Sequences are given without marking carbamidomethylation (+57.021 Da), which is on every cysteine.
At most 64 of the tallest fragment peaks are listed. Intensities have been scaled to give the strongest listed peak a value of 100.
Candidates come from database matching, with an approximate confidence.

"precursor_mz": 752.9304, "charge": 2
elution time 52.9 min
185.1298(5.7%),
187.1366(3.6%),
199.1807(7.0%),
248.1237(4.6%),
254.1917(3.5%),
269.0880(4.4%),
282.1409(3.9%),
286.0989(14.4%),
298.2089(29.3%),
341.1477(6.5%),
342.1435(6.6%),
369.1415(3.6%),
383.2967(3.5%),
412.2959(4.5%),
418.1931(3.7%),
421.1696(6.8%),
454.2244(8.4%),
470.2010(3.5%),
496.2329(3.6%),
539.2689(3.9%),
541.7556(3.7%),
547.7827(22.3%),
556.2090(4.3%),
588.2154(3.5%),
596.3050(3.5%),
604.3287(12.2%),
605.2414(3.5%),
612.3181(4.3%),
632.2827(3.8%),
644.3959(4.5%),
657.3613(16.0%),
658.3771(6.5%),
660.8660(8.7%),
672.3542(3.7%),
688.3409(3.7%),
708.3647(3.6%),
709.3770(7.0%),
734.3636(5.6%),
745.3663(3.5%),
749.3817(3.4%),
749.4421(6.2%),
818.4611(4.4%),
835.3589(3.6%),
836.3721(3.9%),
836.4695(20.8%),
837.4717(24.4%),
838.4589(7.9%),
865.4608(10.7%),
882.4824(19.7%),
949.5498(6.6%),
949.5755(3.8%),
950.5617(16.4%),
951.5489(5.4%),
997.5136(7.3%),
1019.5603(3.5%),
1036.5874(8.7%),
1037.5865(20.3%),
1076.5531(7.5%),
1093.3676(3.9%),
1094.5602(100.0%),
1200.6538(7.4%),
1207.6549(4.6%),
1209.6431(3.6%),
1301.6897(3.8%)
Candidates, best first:
- AILLDWLMFIAAK	0.75
- anything else	0.25
Measured neutral mass: 1503.846 Da
Fragment matches: 1094.5602 y9; 298.2089 b3; 547.7827 y9^2+; 604.3287 y10^2+; 660.8660 y11^2+; 1076.5531 y9-18; 185.1298 b2; 1207.6549 y10; 539.2689 y9-17^2+

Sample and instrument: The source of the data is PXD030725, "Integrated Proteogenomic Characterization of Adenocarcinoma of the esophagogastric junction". The sample was obtained from Homo sapiens. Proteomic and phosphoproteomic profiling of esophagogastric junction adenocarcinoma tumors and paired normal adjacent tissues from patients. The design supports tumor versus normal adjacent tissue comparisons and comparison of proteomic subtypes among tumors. Recorded for this sample: material: esophagogastric junction tissue. Proteins were proteolysed with trypsin. For these measurements the instrument was autoflex.